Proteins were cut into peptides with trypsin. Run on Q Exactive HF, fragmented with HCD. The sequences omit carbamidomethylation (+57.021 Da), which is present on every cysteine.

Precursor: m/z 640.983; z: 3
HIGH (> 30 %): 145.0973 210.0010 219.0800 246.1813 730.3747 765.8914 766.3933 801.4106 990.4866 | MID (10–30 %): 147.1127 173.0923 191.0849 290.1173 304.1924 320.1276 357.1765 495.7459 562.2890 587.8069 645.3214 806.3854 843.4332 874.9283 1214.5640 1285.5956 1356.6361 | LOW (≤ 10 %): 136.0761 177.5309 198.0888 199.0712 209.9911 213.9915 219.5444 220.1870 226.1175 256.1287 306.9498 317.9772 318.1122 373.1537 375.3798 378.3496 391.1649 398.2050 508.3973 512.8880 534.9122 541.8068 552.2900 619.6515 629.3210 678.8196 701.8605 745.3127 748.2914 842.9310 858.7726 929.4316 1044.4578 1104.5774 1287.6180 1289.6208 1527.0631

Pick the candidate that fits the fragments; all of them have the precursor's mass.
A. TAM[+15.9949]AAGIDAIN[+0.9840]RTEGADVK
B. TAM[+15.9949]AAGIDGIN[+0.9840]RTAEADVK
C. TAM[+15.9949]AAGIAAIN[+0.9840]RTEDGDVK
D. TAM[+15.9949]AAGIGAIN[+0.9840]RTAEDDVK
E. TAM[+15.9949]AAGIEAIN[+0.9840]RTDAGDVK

A, TAM[+15.9949]AAGIDAIN[+0.9840]RTEGADVK. b and y ions matched: 15 for A, 13 for B, 12 for C, 12 for D and 12 for E.

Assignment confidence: highly likely, 85%
Fragment matches:
y1 +K 147.1127
y2 +V 246.1813
y9 990.4866
y9^2 495.7459
y10^2 +I 552.2900
y11^2 +A 587.8069
y12^2 +D 645.3214
y13^2 +I 701.8605
y14^2 +G 730.3747
y15^2 +A 765.8914
y16^2 +A 801.4106
y17^2 +M[+15.9949] 874.9283
b2 +TA 173.0923
b3 +M[+15.9949] 320.1276
b4 +A 391.1649
y17-64^2 842.9310
b3-64 256.1287
b4-18 373.1537
b5-64 398.2050
a2 145.0973
p-64^3 619.6515
AM[+15.9949]-28 internal 191.0849
AM[+15.9949] internal 219.0800
AM[+15.9949]A internal 290.1173
AGID internal 357.1765
y15^2 M+1 766.3933
y17-64^2 M+1 843.4332